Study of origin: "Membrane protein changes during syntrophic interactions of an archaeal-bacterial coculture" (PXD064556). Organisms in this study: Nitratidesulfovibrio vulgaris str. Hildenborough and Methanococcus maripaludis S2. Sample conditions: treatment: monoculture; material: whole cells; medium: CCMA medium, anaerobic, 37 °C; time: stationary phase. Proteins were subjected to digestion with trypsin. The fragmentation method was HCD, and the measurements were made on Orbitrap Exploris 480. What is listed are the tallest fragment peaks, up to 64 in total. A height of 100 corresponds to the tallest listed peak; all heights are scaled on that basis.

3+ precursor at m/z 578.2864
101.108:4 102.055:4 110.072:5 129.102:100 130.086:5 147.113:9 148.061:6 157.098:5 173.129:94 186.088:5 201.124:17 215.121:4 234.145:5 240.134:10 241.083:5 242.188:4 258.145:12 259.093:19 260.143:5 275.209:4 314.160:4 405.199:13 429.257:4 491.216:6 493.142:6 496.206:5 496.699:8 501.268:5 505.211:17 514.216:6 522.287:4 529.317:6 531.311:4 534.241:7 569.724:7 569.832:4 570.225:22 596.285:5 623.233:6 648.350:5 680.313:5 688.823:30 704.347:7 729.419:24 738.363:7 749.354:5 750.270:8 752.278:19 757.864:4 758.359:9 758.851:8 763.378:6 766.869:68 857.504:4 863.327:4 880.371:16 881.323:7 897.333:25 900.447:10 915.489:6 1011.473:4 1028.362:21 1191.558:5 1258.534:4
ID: SIGVGQYQHDMNQKK
ID confidence: very high
Monoisotopic mass: 1731.8363 Da
Mass error: +0.6 ppm
Matched intensity: 55%
Bond coverage: 9 of 14
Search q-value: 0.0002
Protein match: RNA binding S1 (MMP1127, Q6LY64)
Taxon: Methanococcus maripaludis
Measured neutral mass: 1731.837 Da
Order not shown by the fragments: S1-I2, G5-Q6, Y7-Q8, M11-Q13
Fragment matches:
immonium K 101.108
immonium H 110.072
y1-18 129.102
y1-17 130.086
y1 147.113
GV internal 157.098
a2 173.129
GQ internal 186.088
b2 201.124
b3-18 240.134
b3 258.145
y2 275.209
y9(2+) 596.285
y5 648.350
y11-17(2+) 680.313
y11(2+) 688.823
y12(2+) 738.363
y13-18(2+) 757.864
y13-17(2+) 758.359
y6 763.378
y13(2+) 766.869
y7 900.447
y8-17 1011.473
y9 1191.558